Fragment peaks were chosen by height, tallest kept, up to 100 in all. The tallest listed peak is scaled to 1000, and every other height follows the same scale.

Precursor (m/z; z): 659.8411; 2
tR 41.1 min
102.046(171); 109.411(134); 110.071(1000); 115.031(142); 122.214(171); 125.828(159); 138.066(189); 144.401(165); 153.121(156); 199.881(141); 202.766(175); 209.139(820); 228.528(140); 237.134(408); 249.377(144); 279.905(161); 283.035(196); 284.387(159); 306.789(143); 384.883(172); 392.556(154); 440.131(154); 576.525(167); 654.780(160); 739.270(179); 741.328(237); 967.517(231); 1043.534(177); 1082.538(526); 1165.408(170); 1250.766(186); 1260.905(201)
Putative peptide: HVDTSLTYINR
How sure: 60%
Alternatives: something unlisted [40%]
Neutral mass: 1317.668 Da
Fragment annotation: H immonium (110.071); a2 (209.139); b2 (237.134); y8 (967.517); y9 (1082.538)

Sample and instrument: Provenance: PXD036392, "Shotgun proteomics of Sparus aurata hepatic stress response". Source species: Sparus aurata. Cleaved with trypsin. Data were collected on Q Exactive.